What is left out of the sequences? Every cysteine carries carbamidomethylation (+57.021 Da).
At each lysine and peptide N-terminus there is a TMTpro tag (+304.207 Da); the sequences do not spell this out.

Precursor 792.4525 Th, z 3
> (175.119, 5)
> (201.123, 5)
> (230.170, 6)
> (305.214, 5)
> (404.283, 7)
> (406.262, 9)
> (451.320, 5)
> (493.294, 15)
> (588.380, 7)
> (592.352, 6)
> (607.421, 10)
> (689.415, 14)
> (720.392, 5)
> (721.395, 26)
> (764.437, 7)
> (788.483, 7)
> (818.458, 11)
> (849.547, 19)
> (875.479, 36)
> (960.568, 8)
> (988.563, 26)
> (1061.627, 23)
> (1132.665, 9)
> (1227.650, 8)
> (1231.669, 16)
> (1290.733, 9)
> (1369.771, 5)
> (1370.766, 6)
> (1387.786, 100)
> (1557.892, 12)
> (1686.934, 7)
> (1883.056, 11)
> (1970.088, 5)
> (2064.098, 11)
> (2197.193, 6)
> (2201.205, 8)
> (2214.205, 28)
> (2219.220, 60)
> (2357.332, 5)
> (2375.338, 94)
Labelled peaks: [(175.119, "y1"), (607.421, "y2"), (849.547, "y4"), (1061.627, "y6"), (1132.665, "y7"), (1290.733, "y9"), (1387.786, "y10"), (1557.892, "y12"), (1686.934, "y13"), (1883.056, "y15"), (1970.088, "y16"), (406.262, "b1"), (493.294, "b2"), (689.415, "b4"), (818.458, "b5"), (875.479, "b6"), (988.563, "b7"), (1369.771, "y10-H2O"), (1370.766, "y10-NH3"), (960.568, "a7"), (2375.338, "parent"), (305.214, "intact tag")]
Sequence: TSPVEGLPGTAPDLEKR 0.99
Molecular formula: C92[13C]14H177N23[15N]4O33 | Error: +0.1 ppm | Share of listed intensity explained: 67% | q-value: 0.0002 | Protein match: Plasma membrane calcium-transporting ATPase 2 (Atp2b2, P11506) | Residues: 62-78 | Species: Rattus norvegicus | Measured neutral mass: 2374.336 Da | Residues whose order the peaks leave open: P3-V4, G9-T10, P12-D13, L14-E15

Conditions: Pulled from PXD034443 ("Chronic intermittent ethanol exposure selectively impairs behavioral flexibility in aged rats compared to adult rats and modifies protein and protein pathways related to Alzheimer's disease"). The sample derives from Rattus norvegicus. The sample: material: hippocampus; time: young adult (8 weeks old at start); tmt mix: ethanol gavage and water gavage rats; fraction: 24. Peptides were generated by digestion with trypsin. Mass spectrometer: Q Exactive HF.